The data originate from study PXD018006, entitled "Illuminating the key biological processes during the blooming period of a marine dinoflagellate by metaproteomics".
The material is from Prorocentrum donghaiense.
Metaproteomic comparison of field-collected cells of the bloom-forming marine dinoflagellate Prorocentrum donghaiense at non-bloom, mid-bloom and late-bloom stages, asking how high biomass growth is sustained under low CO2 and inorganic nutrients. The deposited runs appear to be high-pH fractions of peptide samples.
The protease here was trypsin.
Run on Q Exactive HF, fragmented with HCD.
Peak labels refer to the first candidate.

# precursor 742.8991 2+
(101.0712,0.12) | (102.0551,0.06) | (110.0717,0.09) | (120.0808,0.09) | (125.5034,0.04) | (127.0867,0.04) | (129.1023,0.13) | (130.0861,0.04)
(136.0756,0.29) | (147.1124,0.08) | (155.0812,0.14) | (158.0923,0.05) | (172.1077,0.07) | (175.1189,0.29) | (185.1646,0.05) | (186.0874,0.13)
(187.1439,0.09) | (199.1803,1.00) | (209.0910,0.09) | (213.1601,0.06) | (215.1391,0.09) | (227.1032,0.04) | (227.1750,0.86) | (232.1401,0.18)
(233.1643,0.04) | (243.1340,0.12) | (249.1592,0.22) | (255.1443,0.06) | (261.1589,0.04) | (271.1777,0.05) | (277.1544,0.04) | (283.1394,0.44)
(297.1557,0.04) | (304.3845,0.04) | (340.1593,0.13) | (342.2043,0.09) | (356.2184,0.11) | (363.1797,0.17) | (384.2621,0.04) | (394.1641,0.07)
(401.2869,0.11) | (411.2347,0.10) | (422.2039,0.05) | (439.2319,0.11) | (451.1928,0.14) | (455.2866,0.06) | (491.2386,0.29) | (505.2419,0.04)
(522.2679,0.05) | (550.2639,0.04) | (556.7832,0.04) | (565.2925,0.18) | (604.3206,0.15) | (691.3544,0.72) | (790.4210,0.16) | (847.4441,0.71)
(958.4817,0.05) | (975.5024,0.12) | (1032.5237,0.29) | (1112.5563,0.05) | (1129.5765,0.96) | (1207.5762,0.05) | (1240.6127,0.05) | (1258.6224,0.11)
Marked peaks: y1 = 175.12, y2 = 232.14, y3 = 363.18, y4 = 491.24, y5 = 604.32, y6 = 691.35, y7 = 790.42, y8 = 847.44, y9 = 975.50, y10 = 1032.52, y11 = 1129.58, y11^2 = 565.29, y12 = 1258.62, b2 = 227.18, b3 = 356.22, y1-NH3 = 158.09, y9-NH3 = 958.48, y11-NH3 = 1112.56, y11-NH3^2 = 556.78, y12-H2O = 1240.61, a2 = 199.18, internal PG-CO = 127.09, internal PG = 155.08, internal GQ = 186.09, internal EP-H2O = 209.09, internal LE-CO = 215.14, internal EP = 227.10, internal LE = 243.13, internal PGQ = 283.14, internal PGQG = 340.16, internal PGQGV = 439.23, imm(Q) = 101.07, imm(E) = 102.06
Sequence: LLEPGQGVSIQMGR [99%]
Chemical formula: C63H109N19O20S
Calculated monoisotopic mass: 1483.7817 Da
Precursor error: +1.3 ppm
Share of listed intensity explained: 77%
Cleavages seen: 12 of 13
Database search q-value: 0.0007
Observed mass: 1483.784 Da
Order taken from the database: none